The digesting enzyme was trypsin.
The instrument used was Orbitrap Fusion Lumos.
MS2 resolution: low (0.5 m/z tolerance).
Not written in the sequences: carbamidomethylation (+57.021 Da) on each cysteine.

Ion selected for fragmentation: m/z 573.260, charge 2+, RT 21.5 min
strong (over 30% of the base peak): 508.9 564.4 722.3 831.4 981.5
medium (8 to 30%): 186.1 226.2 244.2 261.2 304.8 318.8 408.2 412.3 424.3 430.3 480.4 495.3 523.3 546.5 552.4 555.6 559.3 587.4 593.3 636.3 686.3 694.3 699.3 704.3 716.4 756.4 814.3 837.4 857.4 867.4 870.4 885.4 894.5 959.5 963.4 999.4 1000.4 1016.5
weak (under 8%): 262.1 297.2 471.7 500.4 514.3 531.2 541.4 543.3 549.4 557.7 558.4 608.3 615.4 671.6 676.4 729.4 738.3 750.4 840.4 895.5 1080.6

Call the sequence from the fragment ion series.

The precursor sits at m/z 573.260 with charge 2+, so the neutral mass is 1144.505 Da.

The y-ion series, read from the C-terminus, with a start of 19.018 (water plus a proton):
y2 261.2: +242.2 = tentatively E + L/I, or K/Q + N, order unknown
y3 424.3: +163.1 = Y
y4 587.4: +163.1 = Y
y5 716.4: +129.0 = E
y6 831.4: +115.0 = D
y7 959.5: +128.1 = K/Q
y8 1016.5: +57.0 = G
MH+ exceeds the last y ion by 129.0, corresponding to maybe E

Take a proton (1.007) as the start and read the b series from the N-terminus:
b? 430.3: +429.3 = a stretch that the mass alone does not identify
b? 559.3: +129.0 = E
b? 722.3: +163.0 = Y
b? 885.4: +163.1 = Y
b? 999.4: +114.0 = N
Difference between MH+ less water and the last b ion: 128.1 = K/Q

From these steps alone: (129.0 Da)G(K/Q)DEYYN(K/Q).

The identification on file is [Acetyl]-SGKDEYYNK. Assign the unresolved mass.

[Acetyl]-S accounts for the 129.0 gap (calc. 129.043).
The peptide's calculated mass is 1144.504 Da.

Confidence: secure
Labelled peaks:
y6 831.4
prec-H2O(2+) 564.4
y8(2+) 508.9
b6 722.3
b8-H2O 981.5
y2 261.2
y8 1016.5
b4 430.3
b5 559.3
b8 999.4
y5 716.4
b7 885.4
y3 424.3
y4 587.4
a7 857.4
a6 694.3
b6-H2O 704.3
y7(2+) 480.4
y2-NH3 244.2
b4-H2O 412.3
y7 959.5
b8 isotope 1000.4
b7-H2O 867.4
y6-NH3 814.3
y5-NH3 699.3
b3-H2O 297.2
a5 531.2